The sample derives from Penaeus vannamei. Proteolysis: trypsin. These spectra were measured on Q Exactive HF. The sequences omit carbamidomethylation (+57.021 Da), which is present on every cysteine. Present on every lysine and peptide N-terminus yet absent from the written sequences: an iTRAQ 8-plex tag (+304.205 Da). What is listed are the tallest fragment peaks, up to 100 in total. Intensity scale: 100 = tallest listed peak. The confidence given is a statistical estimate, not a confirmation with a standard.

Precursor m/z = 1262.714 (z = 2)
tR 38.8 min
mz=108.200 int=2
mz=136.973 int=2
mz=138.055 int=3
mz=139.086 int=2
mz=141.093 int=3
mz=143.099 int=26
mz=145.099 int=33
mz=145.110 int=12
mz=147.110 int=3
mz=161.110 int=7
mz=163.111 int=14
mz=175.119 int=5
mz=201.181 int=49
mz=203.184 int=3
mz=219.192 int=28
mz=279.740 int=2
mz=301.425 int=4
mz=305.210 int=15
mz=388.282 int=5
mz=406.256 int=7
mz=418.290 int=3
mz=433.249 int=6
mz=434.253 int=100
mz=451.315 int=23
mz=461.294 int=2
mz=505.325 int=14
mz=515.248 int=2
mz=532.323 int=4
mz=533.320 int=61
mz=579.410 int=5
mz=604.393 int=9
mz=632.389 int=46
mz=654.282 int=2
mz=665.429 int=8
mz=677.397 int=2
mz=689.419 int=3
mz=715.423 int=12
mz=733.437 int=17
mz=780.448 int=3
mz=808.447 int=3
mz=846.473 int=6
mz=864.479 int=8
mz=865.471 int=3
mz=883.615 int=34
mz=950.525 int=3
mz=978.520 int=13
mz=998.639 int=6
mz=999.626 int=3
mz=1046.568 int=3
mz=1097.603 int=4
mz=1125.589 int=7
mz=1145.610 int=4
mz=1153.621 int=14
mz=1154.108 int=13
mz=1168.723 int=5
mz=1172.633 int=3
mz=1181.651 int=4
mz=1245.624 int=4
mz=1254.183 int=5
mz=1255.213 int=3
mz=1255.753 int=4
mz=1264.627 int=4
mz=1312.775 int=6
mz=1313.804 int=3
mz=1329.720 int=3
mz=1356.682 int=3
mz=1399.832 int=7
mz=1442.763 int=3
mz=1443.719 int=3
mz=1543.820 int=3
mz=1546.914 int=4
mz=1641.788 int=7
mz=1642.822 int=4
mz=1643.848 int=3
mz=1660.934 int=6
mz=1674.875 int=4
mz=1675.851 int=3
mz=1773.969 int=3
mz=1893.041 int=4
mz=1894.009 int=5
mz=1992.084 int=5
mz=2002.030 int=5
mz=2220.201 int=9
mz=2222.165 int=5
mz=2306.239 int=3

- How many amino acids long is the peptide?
  The peptide has 15 residues.

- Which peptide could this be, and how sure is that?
  1. EVVTMNFSGSGLDKK (near certain, 99%)

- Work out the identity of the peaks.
  451.315: y1 +K; 883.615: y2 +K; 998.639: y3 +D; 1399.832: y8; 1546.914: y9 +F; 1660.934: y10 +N; 1893.041: y12 +TM; 1992.084: y13 +V; 434.253: b1 +E; 533.320: b2 +V; 632.389: b3 +V; 733.437: b4 +T; 864.479: b5 +M; 978.520: b6 +N; 1125.589: b7 +F; 1356.682: b10 +SGS; 1641.788: b13 +GLD; 1773.969: y11-H2O; 715.423: b4-H2O; 846.473: b5-H2O; 406.256: a1; 505.325: a2; 604.393: a3; 950.525: a6; 1254.183: parent-NH3²⁺; 305.210: cleaved tag

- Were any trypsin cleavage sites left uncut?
  The number of missed sites is 1: after K14.

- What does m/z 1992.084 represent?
  At m/z 1992.084: y13, corresponding to the last 13 residues (VTMNFSGSGLDKK), charge 1+.